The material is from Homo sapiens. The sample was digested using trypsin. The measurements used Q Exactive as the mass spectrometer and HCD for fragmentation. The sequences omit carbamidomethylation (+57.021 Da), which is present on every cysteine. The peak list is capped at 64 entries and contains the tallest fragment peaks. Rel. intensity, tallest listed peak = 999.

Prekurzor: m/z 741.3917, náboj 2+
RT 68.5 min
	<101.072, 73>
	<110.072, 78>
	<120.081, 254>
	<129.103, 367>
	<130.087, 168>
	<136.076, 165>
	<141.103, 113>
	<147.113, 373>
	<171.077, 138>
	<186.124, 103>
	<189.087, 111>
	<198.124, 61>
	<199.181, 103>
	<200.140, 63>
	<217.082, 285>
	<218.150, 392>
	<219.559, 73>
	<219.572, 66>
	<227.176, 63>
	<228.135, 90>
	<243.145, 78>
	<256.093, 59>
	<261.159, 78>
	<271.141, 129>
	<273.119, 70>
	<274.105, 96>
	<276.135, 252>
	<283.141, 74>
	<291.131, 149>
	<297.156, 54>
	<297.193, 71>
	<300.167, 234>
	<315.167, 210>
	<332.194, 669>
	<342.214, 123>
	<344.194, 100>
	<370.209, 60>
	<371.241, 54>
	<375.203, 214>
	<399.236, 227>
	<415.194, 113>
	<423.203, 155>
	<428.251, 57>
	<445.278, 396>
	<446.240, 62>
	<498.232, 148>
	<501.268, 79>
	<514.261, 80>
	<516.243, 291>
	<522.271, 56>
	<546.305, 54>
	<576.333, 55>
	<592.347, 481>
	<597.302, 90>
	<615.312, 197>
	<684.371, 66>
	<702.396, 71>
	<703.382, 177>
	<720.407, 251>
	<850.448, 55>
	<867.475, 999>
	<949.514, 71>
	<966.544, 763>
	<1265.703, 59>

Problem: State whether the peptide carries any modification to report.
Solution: Yes, this peptide has a diglycine remnant of ubiquitin on K4.

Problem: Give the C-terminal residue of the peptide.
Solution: Lysine, K.

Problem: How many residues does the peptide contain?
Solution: Residues: 12.

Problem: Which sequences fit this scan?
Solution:
* TDGK[GG]VFQFLNAK - very high

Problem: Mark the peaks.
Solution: y7 at 867.475; y8 at 966.544; y3 at 332.194; y5 at 592.347; y4 at 445.278; y2 at 218.150; y1 at 147.113; y1-H2O at 129.103; b4 at 516.243; b2 at 217.082; imm. F at 120.081; internal FQ at 276.135; y6 at 720.407; internal GK[GG] at 300.167; internal GK[GG]V at 399.236; internal VFQ at 375.203; y3-NH3 at 315.167; b5 at 615.312; y6-NH3 at 703.382; y1-NH3 at 130.087; internal FQF at 423.203; b4-H2O at 498.232; internal K[GG]V at 342.214; internal DGK[GG] at 415.194; a2 at 189.087; b3 at 274.105; internal LN at 228.135; b5-H2O at 597.302; internal DGK[GG]V at 514.261; internal FL at 261.159; imm. Q at 101.072; y8-NH3 at 949.514; y2-H2O at 200.140; internal FLNA at 446.240; y10 at 1265.703; b3-H2O at 256.093; y4-NH3 at 428.251; internal VFQF at 522.271; y7-NH3 at 850.448; internal GK[GG]VF at 546.305

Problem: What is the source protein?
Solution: Large ribosomal subunit protein eL24 (RPL24, P83731), residues 24 to 35.

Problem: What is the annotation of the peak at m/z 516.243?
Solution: mz=516.243; ion=b4; description=the first 4 residues (TDGK), charge 1+

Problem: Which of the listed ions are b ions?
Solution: b2, b3, b4 and b5.